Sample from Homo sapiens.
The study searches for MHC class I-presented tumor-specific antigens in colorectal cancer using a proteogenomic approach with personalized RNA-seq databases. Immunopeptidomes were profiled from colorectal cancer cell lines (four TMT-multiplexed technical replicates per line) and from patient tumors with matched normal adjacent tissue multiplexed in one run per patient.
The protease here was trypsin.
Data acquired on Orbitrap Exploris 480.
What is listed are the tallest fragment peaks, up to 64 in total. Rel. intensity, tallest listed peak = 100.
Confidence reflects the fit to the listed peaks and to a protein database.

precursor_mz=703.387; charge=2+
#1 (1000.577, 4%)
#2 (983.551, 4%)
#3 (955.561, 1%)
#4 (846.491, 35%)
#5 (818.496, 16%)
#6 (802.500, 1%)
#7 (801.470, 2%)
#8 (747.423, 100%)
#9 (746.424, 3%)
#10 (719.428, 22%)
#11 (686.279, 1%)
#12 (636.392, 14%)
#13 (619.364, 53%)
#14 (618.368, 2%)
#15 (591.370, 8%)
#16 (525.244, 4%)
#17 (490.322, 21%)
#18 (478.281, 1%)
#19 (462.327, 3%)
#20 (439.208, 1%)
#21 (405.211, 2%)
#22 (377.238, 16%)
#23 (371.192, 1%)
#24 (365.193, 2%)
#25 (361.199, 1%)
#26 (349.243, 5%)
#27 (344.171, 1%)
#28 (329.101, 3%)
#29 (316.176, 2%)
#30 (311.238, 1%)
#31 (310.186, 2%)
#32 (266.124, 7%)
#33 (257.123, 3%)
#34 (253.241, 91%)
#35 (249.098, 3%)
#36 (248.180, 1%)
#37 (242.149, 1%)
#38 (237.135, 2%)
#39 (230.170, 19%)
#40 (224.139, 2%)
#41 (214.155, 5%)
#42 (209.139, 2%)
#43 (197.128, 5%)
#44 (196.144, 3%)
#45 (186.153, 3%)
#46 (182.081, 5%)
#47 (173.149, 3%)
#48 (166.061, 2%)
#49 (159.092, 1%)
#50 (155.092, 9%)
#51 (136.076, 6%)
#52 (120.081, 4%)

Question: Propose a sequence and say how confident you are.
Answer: [+229.1629]-FLEQVHQLY
Assignment confidence: 99%
Competing matches: nothing close

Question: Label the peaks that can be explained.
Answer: immonium F at 120.081, immonium Y at 136.076, y1+ at 182.081, int(VH-CO) at 209.139, int(QL-CO) at 214.155, whole tag at 230.170, int(VH) at 237.135, int(QL) at 242.149, int(HQ) at 266.124, a1+ at 349.243, int(QVH) at 365.193, int(LEQ) at 371.192, b1+ at 377.238, y3-H2O+ at 405.211, a2+ at 462.327, b2+ at 490.322, a3+ at 591.370, b3+ at 619.364, a4+ at 719.428, b4+ at 747.423, a5+ at 818.496, b5+ at 846.491, a6+ at 955.561, b6+ at 983.551

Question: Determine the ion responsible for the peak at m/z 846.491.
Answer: m/z 846.491 is assigned as b5+, that is, the first 5 residues (FLEQV), charge 1+.

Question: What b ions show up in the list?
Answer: b1, b2, b3, b4, b5 and b6.

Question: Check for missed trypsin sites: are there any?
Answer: It has none.

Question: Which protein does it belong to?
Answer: Signal transducer and activator of transcription 1-alpha/beta (STAT1, P42224), residues 14 to 22.